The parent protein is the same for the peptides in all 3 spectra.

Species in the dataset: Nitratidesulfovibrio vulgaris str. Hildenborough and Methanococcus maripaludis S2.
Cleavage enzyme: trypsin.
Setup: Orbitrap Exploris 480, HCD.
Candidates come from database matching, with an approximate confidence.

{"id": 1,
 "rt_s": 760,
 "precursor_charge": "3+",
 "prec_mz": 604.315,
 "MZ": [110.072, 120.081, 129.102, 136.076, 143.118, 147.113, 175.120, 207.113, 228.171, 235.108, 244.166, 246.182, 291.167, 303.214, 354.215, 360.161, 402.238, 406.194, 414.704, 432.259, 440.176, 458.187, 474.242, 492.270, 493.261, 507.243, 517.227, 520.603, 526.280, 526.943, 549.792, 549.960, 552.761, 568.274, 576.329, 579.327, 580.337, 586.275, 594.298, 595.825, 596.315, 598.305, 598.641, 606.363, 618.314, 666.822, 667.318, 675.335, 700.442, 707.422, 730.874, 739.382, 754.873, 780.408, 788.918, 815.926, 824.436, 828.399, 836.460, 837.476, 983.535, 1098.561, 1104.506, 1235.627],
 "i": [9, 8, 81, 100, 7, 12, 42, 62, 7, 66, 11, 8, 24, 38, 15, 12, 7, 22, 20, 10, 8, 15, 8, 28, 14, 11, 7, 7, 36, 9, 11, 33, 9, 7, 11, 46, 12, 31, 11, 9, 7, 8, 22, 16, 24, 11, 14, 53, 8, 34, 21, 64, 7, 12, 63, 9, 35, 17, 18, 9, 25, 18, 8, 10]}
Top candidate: YAVKNHDFEKFEKR (0.99)
Peak labels: 110.072 -> H immonium | 120.081 -> F immonium | 136.076 -> Y immonium | 175.120 -> y1 | 207.113 -> a2 | 228.171 -> VK internal | 235.108 -> b2 | 303.214 -> y2 | 354.215 -> y5++ | 406.194 -> b7-NH3++ | 414.704 -> b7++ | 432.259 -> y3 | 492.270 -> y7++ | 493.261 -> y11+++ | 526.280 -> y12+++ | 549.960 -> y13+++ | 552.761 -> b9++ | 579.327 -> y4 | 598.641 -> parent-NH3+++ | 618.314 -> y9++ | 666.822 -> y10-NH3++ | 667.318 -> y10-NH3++ isotope | 675.335 -> y10++ | 707.422 -> y5 | 730.874 -> y11-NH3++ | 739.382 -> y11++ | 780.408 -> y12-NH3++ | 788.918 -> y12++ | 815.926 -> y13-NH3++ | 824.436 -> y13++ | 828.399 -> b7 | 836.460 -> y6 | 983.535 -> y7 | 1098.561 -> y8 | 1104.506 -> b9 | 1235.627 -> y9

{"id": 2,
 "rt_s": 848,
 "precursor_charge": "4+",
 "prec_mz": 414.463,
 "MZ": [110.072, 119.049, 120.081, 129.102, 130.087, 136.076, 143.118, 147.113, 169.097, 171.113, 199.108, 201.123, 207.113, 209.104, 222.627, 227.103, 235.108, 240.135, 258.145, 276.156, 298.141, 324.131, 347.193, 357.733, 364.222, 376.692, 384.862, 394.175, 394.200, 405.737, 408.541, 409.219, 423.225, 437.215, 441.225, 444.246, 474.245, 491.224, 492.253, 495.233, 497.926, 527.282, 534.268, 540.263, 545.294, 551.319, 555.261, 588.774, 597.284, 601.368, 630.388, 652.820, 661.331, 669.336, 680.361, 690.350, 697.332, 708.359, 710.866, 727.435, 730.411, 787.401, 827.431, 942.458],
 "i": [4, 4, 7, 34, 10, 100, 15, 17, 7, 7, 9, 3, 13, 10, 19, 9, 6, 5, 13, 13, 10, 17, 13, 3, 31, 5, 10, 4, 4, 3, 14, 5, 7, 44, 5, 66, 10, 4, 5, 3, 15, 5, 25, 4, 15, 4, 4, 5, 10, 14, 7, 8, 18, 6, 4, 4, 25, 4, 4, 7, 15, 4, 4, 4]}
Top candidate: YAVKNHDFEKFEK (0.99)
Peak labels: 110.072 -> H immonium | 120.081 -> F immonium | 129.102 -> y1-H2O | 130.087 -> y1-NH3 | 136.076 -> Y immonium | 147.113 -> y1 | 207.113 -> a2 | 235.108 -> b2 | 258.145 -> y2-H2O | 276.156 -> y2 | 423.225 -> y3 | 441.225 -> y10+++ | 474.245 -> y11+++ | 495.233 -> KNHD internal | 497.926 -> y12+++ | 540.263 -> y8++ | 551.319 -> y4 | 588.774 -> y9-NH3++ | 597.284 -> y9++ | 652.820 -> y10-NH3++ | 661.331 -> y10++ | 680.361 -> y5 | 710.866 -> y11++ | 827.431 -> y6 | 942.458 -> y7
Probable second peptide in the scan: AHDLPYTPAEK (3+, m/z 414.54): 209.104 -> b2 | 324.131 -> b3 | 347.193 -> y3 | 437.215 -> b4 | 444.246 -> y4 | 534.268 -> b5 | 545.294 -> y5 | 697.332 -> b6 | 708.359 -> y6

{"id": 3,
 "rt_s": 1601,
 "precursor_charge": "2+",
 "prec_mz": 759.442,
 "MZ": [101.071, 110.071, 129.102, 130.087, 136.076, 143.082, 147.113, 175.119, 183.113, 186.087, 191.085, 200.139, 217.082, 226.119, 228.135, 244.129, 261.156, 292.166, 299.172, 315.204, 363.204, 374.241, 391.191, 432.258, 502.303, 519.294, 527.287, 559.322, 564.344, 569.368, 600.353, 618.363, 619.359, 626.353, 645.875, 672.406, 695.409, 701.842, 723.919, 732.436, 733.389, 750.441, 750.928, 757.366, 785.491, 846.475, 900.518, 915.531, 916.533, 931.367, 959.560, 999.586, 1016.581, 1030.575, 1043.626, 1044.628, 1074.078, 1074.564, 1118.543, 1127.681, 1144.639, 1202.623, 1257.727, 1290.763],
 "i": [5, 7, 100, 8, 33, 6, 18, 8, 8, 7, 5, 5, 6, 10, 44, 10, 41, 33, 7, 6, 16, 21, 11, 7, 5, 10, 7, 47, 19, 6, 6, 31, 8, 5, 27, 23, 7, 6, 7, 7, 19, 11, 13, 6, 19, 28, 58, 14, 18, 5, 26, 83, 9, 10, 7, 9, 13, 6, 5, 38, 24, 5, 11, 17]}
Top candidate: AGVYKVDLIGQINK (0.99)
Peak labels: 101.071 -> a2 | 129.102 -> y1-H2O | 130.087 -> y1-NH3 | 136.076 -> Y immonium | 147.113 -> y1 | 186.087 -> GQ internal | 200.139 -> a3 | 228.135 -> b3 | 244.129 -> y2-NH3 | 261.156 -> y2 | 292.166 -> YK internal | 299.172 -> IGQ internal | 374.241 -> y3 | 502.303 -> y4 | 519.294 -> b5 | 559.322 -> y5 | 564.344 -> y10++ | 600.353 -> b6-H2O | 618.363 -> b6 | 645.875 -> y11++ | 672.406 -> y6 | 695.409 -> y12++ | 723.919 -> y13++ | 733.389 -> b7 | 750.441 -> parent-H2O++ | 750.928 -> parent-NH3++ | 785.491 -> y7 | 846.475 -> b8 | 900.518 -> y8 | 959.560 -> b9 | 999.586 -> y9 | 1016.581 -> b10 | 1127.681 -> y10 | 1144.639 -> b11 | 1257.727 -> b12

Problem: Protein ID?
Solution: Small ribosomal subunit protein uS8 (rps8, Q6LXD8, Methanococcus maripaludis).

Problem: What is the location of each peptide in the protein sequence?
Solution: AGVYKVDLIGQINK (58-71), YAVKNHDFEKFEK (79-91), YAVKNHDFEKFEKR (79-92).

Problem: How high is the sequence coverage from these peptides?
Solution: Coverage: 28 of 130 residues, 22%.